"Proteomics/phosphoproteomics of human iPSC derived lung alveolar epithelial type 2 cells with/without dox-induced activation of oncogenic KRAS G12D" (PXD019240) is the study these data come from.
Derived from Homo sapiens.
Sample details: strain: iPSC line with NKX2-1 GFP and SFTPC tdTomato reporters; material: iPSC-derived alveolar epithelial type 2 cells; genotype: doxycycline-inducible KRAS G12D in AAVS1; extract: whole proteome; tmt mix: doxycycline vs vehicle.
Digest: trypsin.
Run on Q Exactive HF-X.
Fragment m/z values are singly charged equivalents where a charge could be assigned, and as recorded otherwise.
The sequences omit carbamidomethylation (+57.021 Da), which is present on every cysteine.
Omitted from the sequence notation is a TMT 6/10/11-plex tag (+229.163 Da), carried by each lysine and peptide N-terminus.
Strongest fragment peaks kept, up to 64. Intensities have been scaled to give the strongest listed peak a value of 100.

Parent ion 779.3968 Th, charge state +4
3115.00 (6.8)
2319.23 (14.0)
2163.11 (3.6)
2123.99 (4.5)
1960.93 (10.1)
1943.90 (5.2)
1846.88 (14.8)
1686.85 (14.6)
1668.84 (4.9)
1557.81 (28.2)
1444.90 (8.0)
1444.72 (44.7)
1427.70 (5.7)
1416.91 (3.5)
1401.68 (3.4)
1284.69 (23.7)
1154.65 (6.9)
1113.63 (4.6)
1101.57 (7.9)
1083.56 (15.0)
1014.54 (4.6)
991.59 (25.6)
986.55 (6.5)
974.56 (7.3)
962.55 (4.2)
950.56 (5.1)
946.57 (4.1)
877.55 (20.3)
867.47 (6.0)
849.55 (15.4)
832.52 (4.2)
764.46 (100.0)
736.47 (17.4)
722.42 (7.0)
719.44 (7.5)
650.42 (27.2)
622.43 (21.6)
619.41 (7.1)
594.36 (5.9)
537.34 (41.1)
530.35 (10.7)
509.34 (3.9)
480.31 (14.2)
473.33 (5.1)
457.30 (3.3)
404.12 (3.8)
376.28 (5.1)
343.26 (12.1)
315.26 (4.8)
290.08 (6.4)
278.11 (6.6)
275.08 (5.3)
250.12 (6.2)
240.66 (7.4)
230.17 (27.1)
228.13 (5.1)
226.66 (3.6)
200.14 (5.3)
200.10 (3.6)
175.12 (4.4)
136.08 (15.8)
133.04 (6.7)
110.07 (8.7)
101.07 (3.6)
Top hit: LHGLNINYNCEICGNYTYRGPK
Match confidence: 99%
PTMs: only the fixed ones
Elemental formula: C131[13C]8H214N36[15N]2O39S2
Calculated monoisotopic mass: 3113.5581 Da
Explained intensity: 82%
Bond coverage: 18 of 21
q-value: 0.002
Protein match: Splicing factor 3A subunit 3 (SF3A3, Q12874)
Measured neutral mass: 3113.558 Da
Residues the ladder does not order: G14-N15, T17-R19
Annotated peaks: 764.46 b5, 1444.72 y10, 537.34 b3, 1557.81 y11, 650.42 b4, 230.17 cleaved tag, 991.59 b7, 1284.69 y9, 622.43 a4, 877.55 b6, 736.47 a5, 136.08 Y immonium, 849.55 a6, 1846.88 y13, 1686.85 y12, 480.31 b2, 343.26 b1, 530.35 y3, 1960.93 y14, 110.07 H immonium, 240.66 b2++, 974.56 b7-NH3, 1154.65 b8, 133.04 C(cam) immonium, 278.11 internal NY, 290.08 internal CE, 250.12 internal NY-CO, 1427.70 y10-NH3, 275.08 internal NC, 200.14 internal LN-CO, 1943.90 y14-NH3, 376.28 y1, 950.56 y6, 473.33 y2, 228.13 internal LN, 1668.84 y12-H2O, 315.26 a1, 1113.63 y7, 2123.99 y15, 509.34 a3, 404.12 internal NCE